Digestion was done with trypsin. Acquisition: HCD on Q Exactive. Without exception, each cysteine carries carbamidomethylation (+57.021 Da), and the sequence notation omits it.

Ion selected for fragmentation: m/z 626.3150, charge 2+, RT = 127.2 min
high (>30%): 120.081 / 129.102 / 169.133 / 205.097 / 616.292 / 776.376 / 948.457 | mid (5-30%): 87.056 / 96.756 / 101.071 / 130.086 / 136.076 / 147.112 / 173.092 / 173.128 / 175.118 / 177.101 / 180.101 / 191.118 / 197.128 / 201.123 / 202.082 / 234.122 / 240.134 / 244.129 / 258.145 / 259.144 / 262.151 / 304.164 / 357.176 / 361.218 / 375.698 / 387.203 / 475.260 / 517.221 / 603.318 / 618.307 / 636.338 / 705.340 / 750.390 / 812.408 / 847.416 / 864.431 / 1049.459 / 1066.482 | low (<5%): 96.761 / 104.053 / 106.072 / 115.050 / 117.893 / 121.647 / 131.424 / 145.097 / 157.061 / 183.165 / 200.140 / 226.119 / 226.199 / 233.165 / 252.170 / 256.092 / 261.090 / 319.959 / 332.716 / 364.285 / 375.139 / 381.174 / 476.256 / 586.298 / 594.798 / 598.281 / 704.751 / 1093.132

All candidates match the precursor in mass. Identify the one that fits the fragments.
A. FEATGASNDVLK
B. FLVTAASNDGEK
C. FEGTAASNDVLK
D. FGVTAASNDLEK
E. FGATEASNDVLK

Answer: D

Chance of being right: 99%
Explained peaks: 147.112 is y1, 618.307 is y5, 705.340 is y6, 776.376 is y7, 847.416 is y8, 948.457 is y9, 205.097 is b2, 304.164 is b3, 129.102 is y1-H2O, 130.086 is y1-NH3, 258.145 is y2-H2O, 387.203 is b4-H2O, 177.101 is a2, 226.119 is internal TAA-H2O, 244.129 is internal TAA, 87.056 is imm. N, 120.081 is imm. F